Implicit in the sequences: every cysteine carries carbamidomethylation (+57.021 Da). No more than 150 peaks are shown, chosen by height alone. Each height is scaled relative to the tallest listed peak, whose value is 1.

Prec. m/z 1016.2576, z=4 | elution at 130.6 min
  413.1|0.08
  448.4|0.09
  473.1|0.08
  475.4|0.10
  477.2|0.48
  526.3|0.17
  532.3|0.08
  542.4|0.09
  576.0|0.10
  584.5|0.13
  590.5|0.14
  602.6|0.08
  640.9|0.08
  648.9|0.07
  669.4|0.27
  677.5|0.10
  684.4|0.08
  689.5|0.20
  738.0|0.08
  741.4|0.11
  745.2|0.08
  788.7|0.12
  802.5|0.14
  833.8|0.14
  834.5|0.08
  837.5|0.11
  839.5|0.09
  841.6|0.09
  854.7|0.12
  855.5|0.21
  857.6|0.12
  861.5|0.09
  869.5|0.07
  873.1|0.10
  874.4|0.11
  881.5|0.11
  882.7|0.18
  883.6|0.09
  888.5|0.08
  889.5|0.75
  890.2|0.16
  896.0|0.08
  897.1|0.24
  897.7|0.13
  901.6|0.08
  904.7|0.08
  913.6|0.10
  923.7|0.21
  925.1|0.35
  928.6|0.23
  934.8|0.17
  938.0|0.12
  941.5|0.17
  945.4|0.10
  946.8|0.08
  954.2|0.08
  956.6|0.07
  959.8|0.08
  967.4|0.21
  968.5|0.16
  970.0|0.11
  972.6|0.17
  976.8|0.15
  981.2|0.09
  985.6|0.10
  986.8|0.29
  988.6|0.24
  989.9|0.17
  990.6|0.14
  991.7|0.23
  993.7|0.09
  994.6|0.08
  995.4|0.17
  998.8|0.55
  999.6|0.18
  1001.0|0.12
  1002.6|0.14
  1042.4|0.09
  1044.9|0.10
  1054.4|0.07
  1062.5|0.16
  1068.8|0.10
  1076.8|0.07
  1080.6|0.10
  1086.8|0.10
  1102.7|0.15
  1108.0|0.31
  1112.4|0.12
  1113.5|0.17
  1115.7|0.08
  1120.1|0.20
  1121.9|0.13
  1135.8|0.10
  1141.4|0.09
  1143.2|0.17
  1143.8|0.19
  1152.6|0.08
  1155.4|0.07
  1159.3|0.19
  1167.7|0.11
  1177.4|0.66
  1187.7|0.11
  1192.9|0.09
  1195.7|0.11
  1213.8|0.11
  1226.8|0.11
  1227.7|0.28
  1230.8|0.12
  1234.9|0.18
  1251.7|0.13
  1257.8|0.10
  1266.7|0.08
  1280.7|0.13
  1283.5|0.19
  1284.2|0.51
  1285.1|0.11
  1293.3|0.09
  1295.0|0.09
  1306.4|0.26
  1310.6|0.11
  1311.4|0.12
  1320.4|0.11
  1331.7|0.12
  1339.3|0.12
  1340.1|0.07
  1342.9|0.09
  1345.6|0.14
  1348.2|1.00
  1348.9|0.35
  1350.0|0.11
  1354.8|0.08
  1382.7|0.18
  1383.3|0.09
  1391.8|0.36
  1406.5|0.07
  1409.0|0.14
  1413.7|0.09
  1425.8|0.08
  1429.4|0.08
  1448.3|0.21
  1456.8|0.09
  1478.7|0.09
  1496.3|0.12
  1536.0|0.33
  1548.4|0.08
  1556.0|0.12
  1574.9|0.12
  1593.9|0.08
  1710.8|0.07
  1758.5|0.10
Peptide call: NVKDNAIVLEAISGADVNDSTSAPVDDVDFTSEIGKDIK
Posterior probability: 0.99
Chemical formula: C173H281N45O67 | Theoretical neutral mass: 4060.9964 Da | Error: +1.2 ppm | Matched intensity: 28% | Order not shown by the fragments: N1-A6, I7-L9, E10-A11, G14-A15, S20-S22, P24-F30, E33-K39
Fragment matches:
802.5 → y7
889.5 → y8
990.6 → y9
925.1 → y17++
1062.5 → y20++
1120.1 → y21++
1177.4 → y22++
1226.8 → y23++
1284.2 → y24++
1348.2 → y26++
1391.8 → y27++
1448.3 → y28++
1548.4 → y30++
1710.8 → y33++
967.4 → b9
1167.7 → b11
584.5 → b11++
1280.7 → b12
855.5 → b17++
970.0 → b19++
1108.0 → b22++
1143.2 → b23++
1593.9 → b16-NH3
968.5 → b9 isotope

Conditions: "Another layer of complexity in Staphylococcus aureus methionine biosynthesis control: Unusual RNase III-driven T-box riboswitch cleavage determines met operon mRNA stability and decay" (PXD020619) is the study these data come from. Source species: Staphylococcus aureus subsp. aureus str. Newman. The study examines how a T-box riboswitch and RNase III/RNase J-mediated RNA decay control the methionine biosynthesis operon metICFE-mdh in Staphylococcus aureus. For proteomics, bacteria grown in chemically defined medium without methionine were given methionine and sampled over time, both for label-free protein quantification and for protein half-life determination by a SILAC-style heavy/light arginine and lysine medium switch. Peptides were generated by digestion with trypsin. Fragmentation mode: CID. Expect fragment mass errors of up to 0.5 m/z.